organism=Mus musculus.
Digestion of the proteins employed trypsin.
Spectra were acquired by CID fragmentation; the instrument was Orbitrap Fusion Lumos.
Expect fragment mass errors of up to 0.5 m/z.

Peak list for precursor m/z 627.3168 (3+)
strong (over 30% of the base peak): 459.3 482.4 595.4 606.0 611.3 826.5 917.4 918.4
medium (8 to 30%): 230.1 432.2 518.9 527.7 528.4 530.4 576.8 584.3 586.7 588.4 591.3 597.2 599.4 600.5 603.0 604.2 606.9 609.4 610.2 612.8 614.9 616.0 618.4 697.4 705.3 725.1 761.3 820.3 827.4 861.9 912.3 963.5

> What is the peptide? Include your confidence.
1. [TMT6plex]-TGPVLEHPDC[Carbamidomethyl]LPC[Carbamidomethyl]R, 0.99

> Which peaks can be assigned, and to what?
mz,ion
432.2,y3
459.3,y7++
482.4,b7++
527.7,y8++
584.3,b4
588.4,b9++
697.4,b5
705.3,y5
725.1,b11++
820.3,y6
826.5,b6
827.4,b6 iso1
917.4,y7
918.4,y7 iso1
963.5,b7